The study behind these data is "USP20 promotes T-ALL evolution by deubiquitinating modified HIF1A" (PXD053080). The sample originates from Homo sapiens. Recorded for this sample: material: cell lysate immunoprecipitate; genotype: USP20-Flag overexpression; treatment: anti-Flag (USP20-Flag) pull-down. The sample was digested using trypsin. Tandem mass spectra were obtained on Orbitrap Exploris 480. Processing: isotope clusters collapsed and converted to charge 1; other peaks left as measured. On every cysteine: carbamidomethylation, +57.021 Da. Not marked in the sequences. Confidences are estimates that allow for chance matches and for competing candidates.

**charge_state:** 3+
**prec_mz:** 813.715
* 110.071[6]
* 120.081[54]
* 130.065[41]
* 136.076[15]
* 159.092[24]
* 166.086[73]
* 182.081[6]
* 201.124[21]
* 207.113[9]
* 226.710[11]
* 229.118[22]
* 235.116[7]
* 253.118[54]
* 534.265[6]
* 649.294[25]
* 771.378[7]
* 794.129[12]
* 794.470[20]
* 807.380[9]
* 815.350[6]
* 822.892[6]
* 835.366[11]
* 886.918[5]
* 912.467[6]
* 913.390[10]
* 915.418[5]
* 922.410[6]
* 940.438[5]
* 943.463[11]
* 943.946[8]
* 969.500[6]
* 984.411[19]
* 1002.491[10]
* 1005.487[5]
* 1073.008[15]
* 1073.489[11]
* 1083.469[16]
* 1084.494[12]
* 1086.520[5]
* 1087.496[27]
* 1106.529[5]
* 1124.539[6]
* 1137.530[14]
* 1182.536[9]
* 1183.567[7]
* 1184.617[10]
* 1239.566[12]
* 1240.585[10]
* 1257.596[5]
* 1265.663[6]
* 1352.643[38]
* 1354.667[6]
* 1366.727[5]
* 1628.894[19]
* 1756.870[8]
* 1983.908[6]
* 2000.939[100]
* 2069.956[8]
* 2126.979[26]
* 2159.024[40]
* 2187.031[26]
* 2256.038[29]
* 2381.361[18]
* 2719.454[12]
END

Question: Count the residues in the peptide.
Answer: Its length is 22 residues.

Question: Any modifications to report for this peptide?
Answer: No.

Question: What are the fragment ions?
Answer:
H immonium: 110.071
F immonium: 120.081
W immonium: 159.092
y1: 166.086
a2: 201.124
b2: 229.118
y2: 253.118
int. PHGLE: 534.265
int. PHGLED: 649.294
y7-18: 835.366
b18^2: 943.463
b9: 984.411
b10: 1083.469
y9: 1087.496
b21^2: 1137.530
b11: 1182.536
b12: 1239.566
y11: 1257.596
b13: 1352.643
b17: 1756.870
b19: 2000.939
a20: 2159.024
b20: 2187.031
b21-18: 2256.038

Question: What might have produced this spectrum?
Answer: VEMEDAHTAVVGIPHGLEDWSF
Match confidence: 99%

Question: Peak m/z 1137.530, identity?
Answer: You are looking at b21^2 at m/z 1137.530, which corresponds to the first 21 residues (VEMEDAHTAVVGIPHGLEDWS), charge 2+.